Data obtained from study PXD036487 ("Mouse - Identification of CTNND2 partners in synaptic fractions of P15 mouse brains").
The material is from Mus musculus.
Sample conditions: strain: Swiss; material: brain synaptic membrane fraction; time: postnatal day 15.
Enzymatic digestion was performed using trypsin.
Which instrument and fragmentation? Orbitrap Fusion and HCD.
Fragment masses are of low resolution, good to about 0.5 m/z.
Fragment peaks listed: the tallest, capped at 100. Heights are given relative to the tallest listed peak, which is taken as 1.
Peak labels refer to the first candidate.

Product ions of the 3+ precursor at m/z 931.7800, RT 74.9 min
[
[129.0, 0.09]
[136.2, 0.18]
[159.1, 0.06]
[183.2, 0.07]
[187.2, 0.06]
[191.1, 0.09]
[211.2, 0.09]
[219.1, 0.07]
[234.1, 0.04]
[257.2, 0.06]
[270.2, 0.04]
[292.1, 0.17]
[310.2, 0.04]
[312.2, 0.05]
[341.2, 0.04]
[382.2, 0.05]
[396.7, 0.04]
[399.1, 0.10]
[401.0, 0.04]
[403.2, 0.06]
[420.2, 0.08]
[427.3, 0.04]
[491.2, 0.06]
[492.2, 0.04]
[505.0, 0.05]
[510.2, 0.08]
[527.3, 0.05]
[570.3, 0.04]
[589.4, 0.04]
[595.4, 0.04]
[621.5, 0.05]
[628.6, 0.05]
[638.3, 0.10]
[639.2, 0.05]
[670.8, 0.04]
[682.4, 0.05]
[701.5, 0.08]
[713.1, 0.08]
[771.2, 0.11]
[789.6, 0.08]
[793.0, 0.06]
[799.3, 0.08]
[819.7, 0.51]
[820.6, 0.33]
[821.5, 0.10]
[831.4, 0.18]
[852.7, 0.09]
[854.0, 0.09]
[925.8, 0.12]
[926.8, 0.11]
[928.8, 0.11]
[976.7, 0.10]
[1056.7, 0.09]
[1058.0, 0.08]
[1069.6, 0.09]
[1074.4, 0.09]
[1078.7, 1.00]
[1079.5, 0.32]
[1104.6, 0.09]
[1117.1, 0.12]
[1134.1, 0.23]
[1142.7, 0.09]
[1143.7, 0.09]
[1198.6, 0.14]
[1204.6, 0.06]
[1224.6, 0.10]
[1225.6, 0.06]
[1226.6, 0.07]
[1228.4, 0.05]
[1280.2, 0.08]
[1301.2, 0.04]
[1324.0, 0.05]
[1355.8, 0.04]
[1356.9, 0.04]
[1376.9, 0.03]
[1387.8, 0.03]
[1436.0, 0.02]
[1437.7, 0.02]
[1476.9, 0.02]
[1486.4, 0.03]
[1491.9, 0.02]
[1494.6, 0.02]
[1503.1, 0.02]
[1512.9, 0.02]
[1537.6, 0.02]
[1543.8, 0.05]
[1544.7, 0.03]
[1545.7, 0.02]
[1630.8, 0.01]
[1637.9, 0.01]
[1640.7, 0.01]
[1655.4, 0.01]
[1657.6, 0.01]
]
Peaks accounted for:
234.1: y_2+ +SK
491.2: y_4+ +KE
1224.6: y_11+
1543.8: y_14+ +GYV
1078.7: y_20++
1142.7: y_21++ +Q
219.1: b_2+ +AF
382.2: b_3+ +Y
510.2: b_4+ +Q
638.3: b_5+ +Q
1640.7: b_15+
928.8: b_17++ +SE
1324.0: b_24++
129.0: y_1-H2O+
1069.6: y_20-H2O++
191.1: a_2+
925.8: parent-H2O+++
136.2: immonium Y
639.2: b_5+ isotope
1225.6: y_11+ isotope
1544.7: y_14+ isotope
What it could be:
#1 AFYQQPDADTIGYVASEEAFVKESK (0.90)
Modified residues: none
Elemental formula: C126H185N29O43
Theoretical neutral mass: 2792.3181 Da
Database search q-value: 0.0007
Protein: Clathrin light chain B (Cltb, Q6IRU5)
Organism: Mus musculus
Observed mass: 2792.318 Da
Residues whose order the peaks leave open: A1-F2, P6-I11, G12-V14, S16-E17, E18-V21, K22-E23